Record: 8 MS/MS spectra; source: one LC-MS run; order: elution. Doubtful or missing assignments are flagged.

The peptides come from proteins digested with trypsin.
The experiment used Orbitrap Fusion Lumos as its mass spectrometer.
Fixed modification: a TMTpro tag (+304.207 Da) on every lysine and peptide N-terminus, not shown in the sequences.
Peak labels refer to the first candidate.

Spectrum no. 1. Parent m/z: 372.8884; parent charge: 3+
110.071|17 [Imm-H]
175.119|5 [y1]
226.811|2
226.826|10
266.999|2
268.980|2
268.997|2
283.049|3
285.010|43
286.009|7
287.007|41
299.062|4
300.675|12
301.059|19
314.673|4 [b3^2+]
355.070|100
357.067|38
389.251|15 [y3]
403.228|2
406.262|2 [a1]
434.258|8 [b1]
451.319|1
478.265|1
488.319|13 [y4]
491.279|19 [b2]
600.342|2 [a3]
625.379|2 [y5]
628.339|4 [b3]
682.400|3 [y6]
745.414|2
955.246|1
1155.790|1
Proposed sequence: EGHVTLR picked at isotope +1 99%

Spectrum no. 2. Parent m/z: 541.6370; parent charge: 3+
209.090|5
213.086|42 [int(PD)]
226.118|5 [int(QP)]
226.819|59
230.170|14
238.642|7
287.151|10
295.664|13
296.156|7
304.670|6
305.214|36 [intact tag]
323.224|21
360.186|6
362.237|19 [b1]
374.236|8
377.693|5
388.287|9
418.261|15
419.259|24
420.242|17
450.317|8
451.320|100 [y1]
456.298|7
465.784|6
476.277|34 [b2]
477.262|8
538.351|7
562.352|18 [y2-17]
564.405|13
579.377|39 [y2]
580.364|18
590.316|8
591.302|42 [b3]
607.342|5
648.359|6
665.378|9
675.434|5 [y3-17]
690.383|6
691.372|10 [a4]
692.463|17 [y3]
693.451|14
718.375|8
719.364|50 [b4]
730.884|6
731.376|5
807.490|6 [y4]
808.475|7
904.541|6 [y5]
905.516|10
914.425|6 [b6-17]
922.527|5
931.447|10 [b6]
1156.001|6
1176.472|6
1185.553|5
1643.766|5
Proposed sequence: GNN[Deamidated]QPDIQK 80%; alternatively GN[Deamidated]NQPDIQK 15%; alternatively GNNQ[Deamidated]PDIQK 5%

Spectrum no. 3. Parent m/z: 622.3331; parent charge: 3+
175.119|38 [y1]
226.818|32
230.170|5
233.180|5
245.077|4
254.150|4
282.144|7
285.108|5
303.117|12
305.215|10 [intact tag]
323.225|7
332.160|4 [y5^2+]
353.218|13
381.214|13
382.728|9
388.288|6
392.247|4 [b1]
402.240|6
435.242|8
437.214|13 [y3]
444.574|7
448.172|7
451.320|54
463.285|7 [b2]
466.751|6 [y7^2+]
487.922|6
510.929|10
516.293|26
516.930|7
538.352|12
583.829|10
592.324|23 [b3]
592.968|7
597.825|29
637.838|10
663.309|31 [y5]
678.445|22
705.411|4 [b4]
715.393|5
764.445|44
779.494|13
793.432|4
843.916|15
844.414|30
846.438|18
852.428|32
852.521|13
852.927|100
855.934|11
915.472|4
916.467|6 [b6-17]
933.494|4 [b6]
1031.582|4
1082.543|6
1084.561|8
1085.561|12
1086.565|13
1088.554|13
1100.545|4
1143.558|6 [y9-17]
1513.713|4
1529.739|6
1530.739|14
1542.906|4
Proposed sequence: SAQ[Deamidated]INNIRPEFDR 99%

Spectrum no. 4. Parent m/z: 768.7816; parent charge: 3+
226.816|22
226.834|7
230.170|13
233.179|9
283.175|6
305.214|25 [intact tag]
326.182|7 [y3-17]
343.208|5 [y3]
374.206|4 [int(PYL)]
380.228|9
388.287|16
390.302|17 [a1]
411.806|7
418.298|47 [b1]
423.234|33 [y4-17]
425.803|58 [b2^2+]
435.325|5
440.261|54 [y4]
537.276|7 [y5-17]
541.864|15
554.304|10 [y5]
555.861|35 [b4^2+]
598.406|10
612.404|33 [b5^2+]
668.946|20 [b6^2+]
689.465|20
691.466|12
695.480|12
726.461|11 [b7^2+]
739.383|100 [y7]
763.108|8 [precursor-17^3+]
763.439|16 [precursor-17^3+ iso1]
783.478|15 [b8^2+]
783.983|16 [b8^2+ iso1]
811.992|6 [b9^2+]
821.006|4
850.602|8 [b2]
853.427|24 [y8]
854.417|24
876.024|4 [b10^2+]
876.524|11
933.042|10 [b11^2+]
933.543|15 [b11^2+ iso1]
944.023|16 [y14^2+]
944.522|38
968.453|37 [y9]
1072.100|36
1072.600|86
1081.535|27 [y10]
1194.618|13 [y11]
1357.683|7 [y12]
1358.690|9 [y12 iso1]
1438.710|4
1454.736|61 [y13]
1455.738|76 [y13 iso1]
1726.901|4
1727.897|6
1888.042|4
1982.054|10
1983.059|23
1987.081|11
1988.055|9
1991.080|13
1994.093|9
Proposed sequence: IKPYLLN[Deamidated]NGQNPPAR 50%; alternatively IKPYLLNN[Deamidated]GQNPPAR 45%

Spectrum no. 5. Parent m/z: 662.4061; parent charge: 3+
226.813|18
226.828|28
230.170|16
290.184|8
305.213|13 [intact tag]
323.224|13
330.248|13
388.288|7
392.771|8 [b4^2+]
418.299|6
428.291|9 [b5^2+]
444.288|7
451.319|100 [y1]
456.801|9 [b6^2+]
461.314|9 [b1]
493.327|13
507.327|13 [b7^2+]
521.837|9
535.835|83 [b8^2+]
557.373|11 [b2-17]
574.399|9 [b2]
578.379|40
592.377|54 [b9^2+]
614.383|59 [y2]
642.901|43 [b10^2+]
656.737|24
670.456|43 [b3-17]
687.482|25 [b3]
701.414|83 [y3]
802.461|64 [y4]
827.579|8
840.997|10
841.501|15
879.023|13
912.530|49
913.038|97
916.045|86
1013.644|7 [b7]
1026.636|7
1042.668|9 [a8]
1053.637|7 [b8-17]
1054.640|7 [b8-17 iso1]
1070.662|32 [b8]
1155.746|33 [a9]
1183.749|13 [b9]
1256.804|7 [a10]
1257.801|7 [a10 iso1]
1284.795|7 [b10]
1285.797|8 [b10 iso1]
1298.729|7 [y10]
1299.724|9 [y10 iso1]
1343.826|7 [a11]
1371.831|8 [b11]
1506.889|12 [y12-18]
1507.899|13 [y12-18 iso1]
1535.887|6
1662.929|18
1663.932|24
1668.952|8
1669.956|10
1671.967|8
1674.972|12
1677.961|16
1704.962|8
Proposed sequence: RLIPAGTGLTSYK 99%

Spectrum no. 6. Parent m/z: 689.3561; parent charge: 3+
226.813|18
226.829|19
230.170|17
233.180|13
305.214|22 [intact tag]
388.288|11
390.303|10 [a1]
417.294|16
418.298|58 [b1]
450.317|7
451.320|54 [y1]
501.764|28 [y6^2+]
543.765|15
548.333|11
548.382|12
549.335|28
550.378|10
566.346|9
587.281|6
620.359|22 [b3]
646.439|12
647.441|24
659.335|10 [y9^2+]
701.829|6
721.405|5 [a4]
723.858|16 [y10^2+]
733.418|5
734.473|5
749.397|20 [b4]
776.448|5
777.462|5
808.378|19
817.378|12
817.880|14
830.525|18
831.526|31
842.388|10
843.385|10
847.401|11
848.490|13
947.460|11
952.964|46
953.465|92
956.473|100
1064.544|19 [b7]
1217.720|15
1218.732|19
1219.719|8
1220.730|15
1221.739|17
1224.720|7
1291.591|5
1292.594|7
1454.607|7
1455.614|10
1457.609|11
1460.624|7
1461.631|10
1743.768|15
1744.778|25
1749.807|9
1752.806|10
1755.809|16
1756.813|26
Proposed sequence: LSDEVTDSPMVDK with a sodium ion in place of a proton (+21.982 Da) (unlocalised) 35%; alternatively something unlisted 65%

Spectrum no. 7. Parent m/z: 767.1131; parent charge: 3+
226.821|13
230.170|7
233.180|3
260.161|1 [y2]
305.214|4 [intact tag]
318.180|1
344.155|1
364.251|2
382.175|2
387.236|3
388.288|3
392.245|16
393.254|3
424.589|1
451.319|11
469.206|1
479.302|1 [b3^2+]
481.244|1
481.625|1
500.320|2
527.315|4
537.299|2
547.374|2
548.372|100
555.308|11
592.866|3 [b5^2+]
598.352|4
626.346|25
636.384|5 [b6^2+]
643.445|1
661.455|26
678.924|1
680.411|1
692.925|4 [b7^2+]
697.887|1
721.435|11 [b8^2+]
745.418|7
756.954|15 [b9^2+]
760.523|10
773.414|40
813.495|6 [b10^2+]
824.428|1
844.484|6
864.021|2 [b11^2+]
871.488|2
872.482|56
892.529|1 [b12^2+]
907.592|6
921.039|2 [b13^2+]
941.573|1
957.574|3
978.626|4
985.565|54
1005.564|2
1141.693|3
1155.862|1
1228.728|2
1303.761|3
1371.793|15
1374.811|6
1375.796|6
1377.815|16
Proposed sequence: KGYINSLGALTGGQALQ 90%

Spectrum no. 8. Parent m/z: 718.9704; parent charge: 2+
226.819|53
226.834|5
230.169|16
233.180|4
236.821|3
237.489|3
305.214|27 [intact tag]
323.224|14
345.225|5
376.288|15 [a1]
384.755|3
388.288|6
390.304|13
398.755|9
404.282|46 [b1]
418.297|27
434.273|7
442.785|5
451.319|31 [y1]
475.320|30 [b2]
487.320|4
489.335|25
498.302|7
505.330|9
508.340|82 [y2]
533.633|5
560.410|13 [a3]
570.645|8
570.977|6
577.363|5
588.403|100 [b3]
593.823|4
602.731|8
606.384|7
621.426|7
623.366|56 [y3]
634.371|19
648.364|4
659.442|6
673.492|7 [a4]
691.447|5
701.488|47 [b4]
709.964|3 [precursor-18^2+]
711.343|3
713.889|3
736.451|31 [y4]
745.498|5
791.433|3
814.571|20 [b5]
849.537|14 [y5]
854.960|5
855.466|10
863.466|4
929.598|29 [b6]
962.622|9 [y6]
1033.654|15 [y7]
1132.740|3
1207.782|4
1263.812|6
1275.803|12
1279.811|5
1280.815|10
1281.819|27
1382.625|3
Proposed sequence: VALLLN[Deamidated]GK 99%